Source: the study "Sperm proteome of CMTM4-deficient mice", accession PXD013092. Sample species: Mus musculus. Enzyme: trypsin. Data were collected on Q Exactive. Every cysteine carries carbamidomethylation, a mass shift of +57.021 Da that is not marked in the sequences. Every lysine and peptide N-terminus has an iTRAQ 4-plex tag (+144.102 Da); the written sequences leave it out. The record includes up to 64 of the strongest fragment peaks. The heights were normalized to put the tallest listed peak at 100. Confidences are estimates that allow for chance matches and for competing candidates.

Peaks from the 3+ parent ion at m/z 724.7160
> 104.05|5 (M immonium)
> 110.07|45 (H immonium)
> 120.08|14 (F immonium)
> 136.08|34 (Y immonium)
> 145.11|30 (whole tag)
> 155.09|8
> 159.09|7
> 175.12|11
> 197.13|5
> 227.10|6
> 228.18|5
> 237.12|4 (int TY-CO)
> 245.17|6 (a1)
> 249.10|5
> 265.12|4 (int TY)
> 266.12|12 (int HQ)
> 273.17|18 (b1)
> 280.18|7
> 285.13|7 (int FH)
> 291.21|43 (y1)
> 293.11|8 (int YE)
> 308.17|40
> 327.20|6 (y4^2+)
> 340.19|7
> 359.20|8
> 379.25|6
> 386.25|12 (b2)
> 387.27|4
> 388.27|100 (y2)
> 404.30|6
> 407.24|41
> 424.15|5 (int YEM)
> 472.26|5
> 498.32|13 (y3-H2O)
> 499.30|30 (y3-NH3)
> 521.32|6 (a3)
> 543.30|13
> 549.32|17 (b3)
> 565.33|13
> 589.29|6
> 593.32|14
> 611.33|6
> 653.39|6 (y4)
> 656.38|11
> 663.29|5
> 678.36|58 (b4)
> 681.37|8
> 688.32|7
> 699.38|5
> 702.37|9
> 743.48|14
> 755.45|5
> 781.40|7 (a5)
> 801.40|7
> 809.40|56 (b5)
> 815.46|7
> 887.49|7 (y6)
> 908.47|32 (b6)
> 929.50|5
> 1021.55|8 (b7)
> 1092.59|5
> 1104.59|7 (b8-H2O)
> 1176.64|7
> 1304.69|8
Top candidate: QLYEMVLTYSFHQPK
Assignment confidence: 99%
Runners-up: n/a
Chemical formula: C96[13C]6H154N22[15N]2O26S
Theoretical neutral mass: 2171.1329 Da
Precursor error: -3.1 ppm
Matched intensity: 65%
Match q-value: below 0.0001
Taxon: Mus musculus